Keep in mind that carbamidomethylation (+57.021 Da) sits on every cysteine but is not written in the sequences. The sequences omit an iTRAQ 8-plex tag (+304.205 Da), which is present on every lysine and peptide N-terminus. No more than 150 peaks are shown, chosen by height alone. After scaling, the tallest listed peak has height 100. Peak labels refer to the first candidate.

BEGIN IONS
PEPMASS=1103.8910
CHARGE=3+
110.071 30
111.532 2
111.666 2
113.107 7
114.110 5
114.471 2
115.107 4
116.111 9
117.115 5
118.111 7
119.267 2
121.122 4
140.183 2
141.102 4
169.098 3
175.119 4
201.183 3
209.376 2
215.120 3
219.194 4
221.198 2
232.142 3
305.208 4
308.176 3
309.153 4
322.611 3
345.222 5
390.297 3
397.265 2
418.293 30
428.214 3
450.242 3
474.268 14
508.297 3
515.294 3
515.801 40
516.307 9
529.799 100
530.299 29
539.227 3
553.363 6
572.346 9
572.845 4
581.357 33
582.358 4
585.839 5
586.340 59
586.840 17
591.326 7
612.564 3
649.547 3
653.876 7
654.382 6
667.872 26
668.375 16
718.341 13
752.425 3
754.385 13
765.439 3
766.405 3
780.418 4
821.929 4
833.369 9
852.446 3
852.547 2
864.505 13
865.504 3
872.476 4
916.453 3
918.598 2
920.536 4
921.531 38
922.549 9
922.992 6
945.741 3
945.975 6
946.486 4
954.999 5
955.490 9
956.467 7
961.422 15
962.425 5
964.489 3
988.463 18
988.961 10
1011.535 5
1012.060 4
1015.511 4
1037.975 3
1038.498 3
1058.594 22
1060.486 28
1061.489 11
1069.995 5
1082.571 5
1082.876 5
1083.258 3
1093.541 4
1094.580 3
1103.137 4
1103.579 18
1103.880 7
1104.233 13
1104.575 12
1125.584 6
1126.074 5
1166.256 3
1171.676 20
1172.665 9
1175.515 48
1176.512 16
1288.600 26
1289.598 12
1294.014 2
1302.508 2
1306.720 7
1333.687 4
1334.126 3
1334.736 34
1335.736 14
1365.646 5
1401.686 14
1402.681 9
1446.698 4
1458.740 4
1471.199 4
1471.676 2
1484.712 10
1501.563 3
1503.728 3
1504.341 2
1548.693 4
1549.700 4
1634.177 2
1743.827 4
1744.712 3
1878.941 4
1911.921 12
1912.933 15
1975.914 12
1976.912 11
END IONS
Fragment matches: y1+ +R = 175.119; y2+ +G = 232.142; y3+ +L = 345.222; y4+ +E = 474.268; y6+ +ED = 718.341; y7+ +D = 833.369; y8+ +Q = 961.422; y9+ +V = 1060.486; y10+ +D = 1175.515; y11+ +I = 1288.600; y12+ +L = 1401.686; y13+ +M(+15.99) = 1548.693; y18+ = 1975.914; y18++ = 988.463; y19++ +Y = 1069.995; y26++ = 1446.698; b1+ +L = 418.293; b2+ +Y = 581.357; b4+ +PS = 765.439; b5+ +V = 864.505; b6+ +G = 921.531; b7+ +H = 1058.594; b7++ = 529.799; b8+ +L = 1171.676; b8++ = 586.340; b9+ +Y = 1334.736; b9++ = 667.872; b12++ +PAG = 780.418; b15++ +TTM(+15.99) = 954.999; b16++ +L = 1011.535; b18++ +ID = 1125.584; y13-CH4SO+ = 1484.712; y16-CH4SO+ = 1743.827; y18-CH4SO+ = 1911.921; y18-CH4SO++ = 956.467; b14-H2O++ = 872.476; b15-H2O++ = 945.975; a1+ = 390.297; a2+ = 553.363; internal PA-CO = 141.102; internal PA = 169.098; internal PAGTT = 428.214; internal PSVGHL = 591.326; imm. H = 110.071; reporter = 113.107; reporter = 114.110; reporter = 115.107; reporter = 116.111; reporter = 117.115; reporter = 118.111; reporter = 121.122; b7++ iso1 = 530.299; b2+ iso1 = 582.358; b8++ iso1 = 586.840; b9++ iso1 = 668.375; b5+ iso1 = 865.504; y8+ iso1 = 962.425; y18++ iso1 = 988.961; y9+ iso1 = 1061.489; y10+ iso1 = 1176.512; y11+ iso1 = 1289.598; b9+ iso1 = 1335.736; y12+ iso1 = 1402.681; y13+ iso1 = 1549.700; y18-CH4SO+ iso1 = 1912.933; y18+ iso1 = 1976.912
Possible peptides:
1) LYPSVGHLYPAGTTM(+15.99)LIDVQDEDELGR (prob. 99%)
Chemical formula: C139[13C]7H229N36[15N]O48S
Calculated mass: 3308.6542 Da
Intensity explained: 72%
Backbone bonds with an ion: 21 of 26
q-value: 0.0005
Protein: V-type proton ATPase subunit (PHATR_21030, B5Y3H8)
Residues: 267-293
Taxon: Phaeodactylum tricornutum

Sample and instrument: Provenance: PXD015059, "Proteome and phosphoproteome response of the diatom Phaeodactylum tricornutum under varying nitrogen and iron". Source organism: Phaeodactylum tricornutum. The sample: material: cells. The digest was prepared with trypsin. The measurements were made on LTQ Orbitrap Velos.